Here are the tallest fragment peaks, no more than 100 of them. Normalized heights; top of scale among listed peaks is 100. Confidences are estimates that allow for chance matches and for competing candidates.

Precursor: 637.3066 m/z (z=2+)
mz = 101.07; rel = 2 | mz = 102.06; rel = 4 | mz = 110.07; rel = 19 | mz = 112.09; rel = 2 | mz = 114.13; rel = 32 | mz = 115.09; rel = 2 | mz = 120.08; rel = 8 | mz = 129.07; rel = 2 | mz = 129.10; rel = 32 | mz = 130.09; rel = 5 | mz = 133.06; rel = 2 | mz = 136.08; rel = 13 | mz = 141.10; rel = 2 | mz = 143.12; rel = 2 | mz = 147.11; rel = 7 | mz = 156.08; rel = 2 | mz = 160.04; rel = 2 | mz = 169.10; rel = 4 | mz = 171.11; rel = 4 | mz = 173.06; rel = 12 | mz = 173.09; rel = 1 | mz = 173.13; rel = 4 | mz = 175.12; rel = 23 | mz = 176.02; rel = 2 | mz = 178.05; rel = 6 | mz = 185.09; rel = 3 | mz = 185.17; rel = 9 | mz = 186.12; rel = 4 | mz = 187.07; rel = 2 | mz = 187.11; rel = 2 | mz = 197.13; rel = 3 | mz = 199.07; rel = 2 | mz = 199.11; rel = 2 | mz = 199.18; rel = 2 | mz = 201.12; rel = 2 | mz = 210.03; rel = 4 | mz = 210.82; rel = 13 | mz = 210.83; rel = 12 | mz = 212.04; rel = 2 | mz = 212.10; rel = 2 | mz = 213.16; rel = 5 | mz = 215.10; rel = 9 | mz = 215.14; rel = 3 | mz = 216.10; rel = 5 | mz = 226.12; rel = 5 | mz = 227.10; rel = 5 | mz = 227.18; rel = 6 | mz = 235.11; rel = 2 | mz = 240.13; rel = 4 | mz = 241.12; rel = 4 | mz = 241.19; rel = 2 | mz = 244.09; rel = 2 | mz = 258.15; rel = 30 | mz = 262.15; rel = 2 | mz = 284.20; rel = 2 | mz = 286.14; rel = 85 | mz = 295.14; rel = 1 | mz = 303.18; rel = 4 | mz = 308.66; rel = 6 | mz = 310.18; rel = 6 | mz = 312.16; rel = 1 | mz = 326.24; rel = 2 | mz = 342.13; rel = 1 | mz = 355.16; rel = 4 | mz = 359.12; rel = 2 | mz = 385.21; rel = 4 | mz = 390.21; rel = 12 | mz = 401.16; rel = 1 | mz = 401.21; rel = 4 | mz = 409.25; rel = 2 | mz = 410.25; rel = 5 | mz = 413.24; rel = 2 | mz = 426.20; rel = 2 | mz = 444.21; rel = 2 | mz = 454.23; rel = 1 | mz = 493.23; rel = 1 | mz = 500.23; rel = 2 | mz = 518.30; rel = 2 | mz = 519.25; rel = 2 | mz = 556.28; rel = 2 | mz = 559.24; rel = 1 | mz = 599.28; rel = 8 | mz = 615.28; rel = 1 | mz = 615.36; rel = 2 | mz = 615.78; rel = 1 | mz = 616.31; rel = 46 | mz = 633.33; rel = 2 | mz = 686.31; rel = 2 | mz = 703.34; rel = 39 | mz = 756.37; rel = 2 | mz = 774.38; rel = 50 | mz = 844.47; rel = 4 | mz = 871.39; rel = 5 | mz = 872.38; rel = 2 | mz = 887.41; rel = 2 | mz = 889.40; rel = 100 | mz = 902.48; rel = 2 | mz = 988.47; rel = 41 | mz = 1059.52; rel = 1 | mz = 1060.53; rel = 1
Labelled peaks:
175.12: y1
303.18: y2
390.21: y3
519.25: y4
616.31: y5
703.34: y6
774.38: y7
889.40: y8
988.47: y9
173.06: b2
286.14: b3
385.21: b4
500.23: b5
599.28: y5-NH3
686.31: y6-NH3
756.37: y7-H2O
871.39: y8-H2O
872.38: y8-NH3
258.15: a3
143.12: internal GL-CO
171.11: internal GL
185.09: internal SP
185.17: internal LV-CO
187.07: internal DA
187.11: internal VD-CO
199.11: internal PE-CO
213.16: internal LV
215.10: internal VD
216.10: internal SQ
227.10: internal PE
101.07: immonium Q
102.06: immonium E
112.09: immonium R-NH3
Suggested sequence: DGLVDASPESQR, probability 99%
Mods: none; Elemental formula: C51H84N16O22; Mass error: +3.2 ppm; Matched intensity: 65%; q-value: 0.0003; Measured neutral mass: 1272.599 Da; Residues whose order the peaks leave open: D1-G2

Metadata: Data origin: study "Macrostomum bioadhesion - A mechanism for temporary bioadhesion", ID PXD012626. Sampled organism(s): Macrostomum lignano. Sample conditions: strain: DV1; material: tail tissue; extract: deglycosylated. Proteolytic enzyme: trypsin. Instrument and fragmentation method: Q Exactive, HCD.